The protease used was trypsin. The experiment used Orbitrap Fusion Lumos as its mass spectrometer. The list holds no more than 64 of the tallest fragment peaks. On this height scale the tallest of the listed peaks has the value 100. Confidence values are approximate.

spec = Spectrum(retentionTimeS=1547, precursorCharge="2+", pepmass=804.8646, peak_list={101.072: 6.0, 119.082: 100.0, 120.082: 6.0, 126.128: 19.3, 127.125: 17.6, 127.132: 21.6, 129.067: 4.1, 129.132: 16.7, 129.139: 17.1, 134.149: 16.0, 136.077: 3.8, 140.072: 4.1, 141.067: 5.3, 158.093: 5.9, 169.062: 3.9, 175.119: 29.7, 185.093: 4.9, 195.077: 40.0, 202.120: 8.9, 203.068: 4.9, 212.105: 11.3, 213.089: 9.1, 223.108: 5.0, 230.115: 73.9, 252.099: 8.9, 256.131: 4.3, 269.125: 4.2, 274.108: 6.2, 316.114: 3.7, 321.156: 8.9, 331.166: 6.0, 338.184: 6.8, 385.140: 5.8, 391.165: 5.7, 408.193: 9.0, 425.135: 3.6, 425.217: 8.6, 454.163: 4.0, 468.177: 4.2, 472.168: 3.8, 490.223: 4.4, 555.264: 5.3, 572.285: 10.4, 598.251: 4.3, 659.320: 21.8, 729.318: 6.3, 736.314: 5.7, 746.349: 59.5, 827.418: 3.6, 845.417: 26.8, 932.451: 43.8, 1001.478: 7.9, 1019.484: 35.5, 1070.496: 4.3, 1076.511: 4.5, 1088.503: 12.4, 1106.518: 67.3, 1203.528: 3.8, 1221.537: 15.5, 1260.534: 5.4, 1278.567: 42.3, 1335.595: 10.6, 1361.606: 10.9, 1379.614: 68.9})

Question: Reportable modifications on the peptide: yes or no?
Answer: No reportable modification.

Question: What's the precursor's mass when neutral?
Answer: (m/z − 1.00728) × 2 = 1607.715 Da.

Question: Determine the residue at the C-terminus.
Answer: It is arginine (R).

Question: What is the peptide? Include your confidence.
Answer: TQTGDSSSVSSFSYR [0.99]

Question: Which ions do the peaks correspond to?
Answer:
mz,ion
230.12,b2
1379.61,y13
1106.52,y10
746.35,y6
932.45,y8
1278.57,y12
1019.48,y9
175.12,y1
845.42,y7
659.32,y5
1221.54,y11
1088.50,y10-H2O
212.11,b2-H2O
1361.61,y13-H2O
572.29,y4
213.09,b2-NH3
408.19,y3-NH3
202.12,a2
321.16,y2-NH3
425.22,y3
1001.48,y9-H2O
338.18,y2
729.32,y6-NH3
101.07,imm. Q
120.08,imm. F
331.17,b3
158.09,y1-NH3
555.26,y4-NH3
203.07,internal DS
136.08,imm. Y
1203.53,y11-H2O

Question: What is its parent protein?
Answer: GRIP1-associated protein 1 (Gripap1, Q8VD04), residues 624 to 638.

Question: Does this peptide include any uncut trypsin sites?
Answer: Zero missed sites.

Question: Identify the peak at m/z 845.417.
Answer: The peak at m/z 845.417 is the ion y7, which here means the last 7 residues (VSSFSYR), charge 1+.

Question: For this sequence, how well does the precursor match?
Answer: The calculated m/z is 804.8604, so the error is +5.2 ppm.